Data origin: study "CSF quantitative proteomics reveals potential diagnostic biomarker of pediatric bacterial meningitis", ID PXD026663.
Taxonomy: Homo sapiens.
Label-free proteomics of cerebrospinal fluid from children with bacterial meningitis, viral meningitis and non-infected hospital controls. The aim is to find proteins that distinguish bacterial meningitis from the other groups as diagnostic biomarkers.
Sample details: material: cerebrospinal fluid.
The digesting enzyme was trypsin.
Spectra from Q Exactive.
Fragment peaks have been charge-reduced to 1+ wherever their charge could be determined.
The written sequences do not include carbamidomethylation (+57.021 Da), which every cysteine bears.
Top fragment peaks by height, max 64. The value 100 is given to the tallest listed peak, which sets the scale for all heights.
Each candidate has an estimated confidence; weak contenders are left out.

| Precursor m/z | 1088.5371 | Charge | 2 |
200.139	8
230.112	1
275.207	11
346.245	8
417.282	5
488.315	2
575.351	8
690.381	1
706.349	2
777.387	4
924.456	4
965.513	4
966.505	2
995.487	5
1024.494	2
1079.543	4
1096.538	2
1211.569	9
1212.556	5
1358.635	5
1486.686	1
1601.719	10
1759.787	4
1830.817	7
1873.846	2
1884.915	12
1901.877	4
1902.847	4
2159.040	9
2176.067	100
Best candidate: RLYGSEAFATDFQDSAAAKK - 0.99
PTMs: none | Bond coverage: 13 of 19 | Species: Homo sapiens | Precursor neutral mass: 2175.060 Da | Order taken from the database: R1-E6
Interpreted peaks: 275.207 (y2) | 346.245 (y3) | 417.282 (y4) | 488.315 (y5) | 575.351 (y6) | 690.381 (y7) | 965.513 (y9) | 706.349 (b6) | 777.387 (b7) | 924.456 (b8) | 995.487 (b9) | 1096.538 (b10) | 1211.569 (b11) | 1358.635 (b12) | 1486.686 (b13) | 1601.719 (b14) | 1759.787 (b16) | 1830.817 (b17) | 1901.877 (b18) | 2176.067 (parent) | 200.139 (internal AK) | 230.112 (internal SAA)